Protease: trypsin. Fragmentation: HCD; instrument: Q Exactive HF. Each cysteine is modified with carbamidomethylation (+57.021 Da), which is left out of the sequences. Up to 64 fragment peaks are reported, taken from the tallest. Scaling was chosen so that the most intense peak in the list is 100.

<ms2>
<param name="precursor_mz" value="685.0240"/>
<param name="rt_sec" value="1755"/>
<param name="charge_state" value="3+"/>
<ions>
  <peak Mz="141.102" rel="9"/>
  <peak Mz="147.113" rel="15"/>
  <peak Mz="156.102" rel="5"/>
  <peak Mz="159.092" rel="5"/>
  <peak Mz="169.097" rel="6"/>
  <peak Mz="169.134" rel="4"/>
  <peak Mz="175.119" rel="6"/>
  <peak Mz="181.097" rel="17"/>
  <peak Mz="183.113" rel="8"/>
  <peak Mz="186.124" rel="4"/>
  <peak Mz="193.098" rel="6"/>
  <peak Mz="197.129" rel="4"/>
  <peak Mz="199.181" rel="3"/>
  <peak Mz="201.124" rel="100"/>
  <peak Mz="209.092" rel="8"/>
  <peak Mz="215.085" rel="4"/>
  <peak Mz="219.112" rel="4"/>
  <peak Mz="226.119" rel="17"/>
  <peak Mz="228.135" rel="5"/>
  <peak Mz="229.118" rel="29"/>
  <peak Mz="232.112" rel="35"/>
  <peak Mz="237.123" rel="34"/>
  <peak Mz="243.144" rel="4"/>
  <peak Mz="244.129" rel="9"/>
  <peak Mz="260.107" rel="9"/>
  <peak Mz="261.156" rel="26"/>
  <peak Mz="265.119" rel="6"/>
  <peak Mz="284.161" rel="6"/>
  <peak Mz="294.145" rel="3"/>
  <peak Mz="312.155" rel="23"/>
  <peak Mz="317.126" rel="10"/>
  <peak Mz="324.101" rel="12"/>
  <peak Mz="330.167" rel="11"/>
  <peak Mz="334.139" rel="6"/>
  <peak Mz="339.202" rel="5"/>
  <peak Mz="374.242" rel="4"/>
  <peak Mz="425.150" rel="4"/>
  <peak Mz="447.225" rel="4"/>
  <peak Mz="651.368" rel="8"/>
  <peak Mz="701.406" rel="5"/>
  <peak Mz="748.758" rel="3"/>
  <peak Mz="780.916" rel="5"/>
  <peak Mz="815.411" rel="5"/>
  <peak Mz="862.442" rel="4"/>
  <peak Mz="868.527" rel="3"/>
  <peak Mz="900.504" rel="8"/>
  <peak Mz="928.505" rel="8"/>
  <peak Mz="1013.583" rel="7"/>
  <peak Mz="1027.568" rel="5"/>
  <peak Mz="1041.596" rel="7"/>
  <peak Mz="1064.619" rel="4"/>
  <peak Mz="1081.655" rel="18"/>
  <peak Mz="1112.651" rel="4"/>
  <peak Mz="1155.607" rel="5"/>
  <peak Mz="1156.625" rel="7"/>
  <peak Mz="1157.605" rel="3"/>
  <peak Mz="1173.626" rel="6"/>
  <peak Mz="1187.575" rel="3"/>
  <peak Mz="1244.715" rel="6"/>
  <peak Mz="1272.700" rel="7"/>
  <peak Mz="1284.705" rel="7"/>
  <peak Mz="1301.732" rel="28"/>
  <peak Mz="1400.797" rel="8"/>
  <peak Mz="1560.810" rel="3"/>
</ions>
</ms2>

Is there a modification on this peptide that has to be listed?
Modifications to report: none.

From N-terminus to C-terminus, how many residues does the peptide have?
18 residues.

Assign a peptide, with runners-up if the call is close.
DLTYCVGYGGVRPQLINK
Confidence: firm, 99%

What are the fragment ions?
147.11 (y1), 201.12 (a2), 226.12 (int. PQ), 228.14 (int. IN), 229.12 (b2), 232.11 (int. CV-CO), 237.12 (int. TY-CO), 243.14 (y2-H2O), 244.13 (y2-NH3), 260.11 (int. CV), 261.16 (y2), 265.12 (int. TY), 312.16 (b3-H2O), 317.13 (int. CVG), 324.10 (int. YC), 330.17 (b3), 339.20 (int. PQL), 374.24 (y3), 425.15 (int. TYC), 651.37 (y12^2), 780.92 (y14^2), 862.44 (y15^2), 868.53 (y7), 1064.62 (y10-NH3), 1081.66 (y10), 1244.72 (y11), 1284.71 (y12-NH3), 1301.73 (y12), 1400.80 (y13), 1560.81 (y14)

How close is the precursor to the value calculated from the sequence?
Theoretical m/z 685.0227; mass error +1.9 ppm.

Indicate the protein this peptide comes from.
Malate:quinone oxidoreductase (PF3D7_0616800, C6KT09), residues 435 to 452.

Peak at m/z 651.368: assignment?
The ion y12^2 accounts for m/z 651.368: the last 12 residues (GYGGVRPQLINK), charge 2+.

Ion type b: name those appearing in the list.
b2 and b3.